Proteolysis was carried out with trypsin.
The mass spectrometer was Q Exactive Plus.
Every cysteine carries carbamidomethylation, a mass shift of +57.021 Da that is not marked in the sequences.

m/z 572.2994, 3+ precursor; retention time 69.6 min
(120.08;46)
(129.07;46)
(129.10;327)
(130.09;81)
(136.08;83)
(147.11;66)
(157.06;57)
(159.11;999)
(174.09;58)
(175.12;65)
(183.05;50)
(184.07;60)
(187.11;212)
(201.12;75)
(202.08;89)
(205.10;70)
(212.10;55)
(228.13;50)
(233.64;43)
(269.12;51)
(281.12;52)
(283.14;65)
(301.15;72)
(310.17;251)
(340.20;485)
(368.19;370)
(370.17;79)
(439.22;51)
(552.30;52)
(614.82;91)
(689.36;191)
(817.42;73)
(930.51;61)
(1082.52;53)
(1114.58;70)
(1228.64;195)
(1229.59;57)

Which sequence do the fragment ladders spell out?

Neutral mass 1713.876 Da (precursor m/z 572.2994, 3+).

Reading from the C-terminal end, the y series starts at water plus a proton (19.018):
y1 147.11: +128.09 = K
y2 310.17: +163.06 = Y
y3 439.22: +129.05 = E
y4 552.30: +113.08 = L/I
y5 689.36: +137.06 = H
y6 817.42: +128.06 = Q
y7 930.51: +113.09 = L/I
y9 1114.58: +184.07 = a gap that could be P + S
y? 1228.64: +114.06 = tentatively N, or G + G
Going from the last y ion to the whole peptide (MH+): 486.24 = an unread stretch

b series, N-terminal end first, starting from the mass of a proton (1.007):
b2 187.11: +186.10 = a gap that could be S + V
b3 301.15: +114.04 = N

From b 301.15, y 1228.64 and the neutral mass: 186.10 = a gap that could be S + V

That gives <186.10>N<186.10><114.06><184.07>LQHLEYK; these steps do not settle the rest. Mass does not tell L from I, so L stands for either.

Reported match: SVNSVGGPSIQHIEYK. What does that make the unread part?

186.10 Da is SV, whose residues add up to 186.100.
186.10 Da is SV, whose residues add up to 186.100.
114.06 Da is GG, whose residues add up to 114.043.
184.07 Da is PS, whose residues add up to 184.085.
The peptide's calculated mass is 1713.869 Da.

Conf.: secure
Peak assignments:
a_2+	159.11
y_1-H2O+	129.10
y_2+	310.17
b_2+	187.11
y_11+	1228.64
y_5+	689.36
y_11++	614.82
internal NS	202.08
immonium Y	136.08
y_1-NH3+	130.09
b_4-H2O+	370.17
internal SI	201.12
y_6+	817.42
b_3+	301.15
y_9+	1114.58
y_1+	147.11
b_3-H2O+	283.14
y_7+	930.51
internal NS-H2O	184.07
internal NS-CO	174.09
internal GGP	212.10
y_4+	552.30
y_3+	439.22